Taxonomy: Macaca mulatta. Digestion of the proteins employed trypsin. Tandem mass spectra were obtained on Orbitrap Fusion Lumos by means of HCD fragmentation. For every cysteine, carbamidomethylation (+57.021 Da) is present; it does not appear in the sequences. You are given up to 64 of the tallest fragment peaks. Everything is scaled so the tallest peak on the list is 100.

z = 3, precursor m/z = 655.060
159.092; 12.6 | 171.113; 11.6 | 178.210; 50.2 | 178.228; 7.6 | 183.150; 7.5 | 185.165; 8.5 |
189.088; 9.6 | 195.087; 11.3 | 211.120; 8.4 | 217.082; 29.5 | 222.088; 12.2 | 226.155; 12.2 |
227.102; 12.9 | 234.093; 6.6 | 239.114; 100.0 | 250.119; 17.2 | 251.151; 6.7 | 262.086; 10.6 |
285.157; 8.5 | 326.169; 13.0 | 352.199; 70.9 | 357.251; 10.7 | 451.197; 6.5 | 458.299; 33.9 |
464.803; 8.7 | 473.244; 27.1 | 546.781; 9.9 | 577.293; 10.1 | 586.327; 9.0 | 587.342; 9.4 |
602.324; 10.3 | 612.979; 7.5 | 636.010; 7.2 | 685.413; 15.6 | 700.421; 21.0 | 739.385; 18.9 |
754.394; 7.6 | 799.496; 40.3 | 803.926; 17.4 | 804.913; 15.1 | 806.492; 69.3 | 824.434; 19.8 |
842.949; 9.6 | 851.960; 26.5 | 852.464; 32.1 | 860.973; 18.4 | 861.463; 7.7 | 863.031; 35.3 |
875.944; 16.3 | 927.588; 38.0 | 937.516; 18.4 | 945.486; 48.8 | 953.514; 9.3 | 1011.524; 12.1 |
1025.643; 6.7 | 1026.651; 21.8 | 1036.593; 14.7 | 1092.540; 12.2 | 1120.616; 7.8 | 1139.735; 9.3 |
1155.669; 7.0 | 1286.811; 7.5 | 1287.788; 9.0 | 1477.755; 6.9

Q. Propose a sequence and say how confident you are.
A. {"THLPEVFLVKVLEPTLK": "very high"}

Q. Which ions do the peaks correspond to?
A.
mz,ion
239.114,b2
352.199,b3
806.492,y14++
799.496,y7
927.588,y8
863.031,y15++
458.299,y4
473.244,int. PEVF
1026.651,y9
700.421,y6
824.434,b7
937.516,b8
1036.593,b9
326.169,int. PEV
227.102,int. PE
587.342,y5
1139.735,y10
586.327,int. PEVFL
211.120,a2
1286.811,y11
251.151,int. HL

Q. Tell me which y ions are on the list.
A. y4, y5, y6, y7, y8, y9, y10, y11, y14 and y15.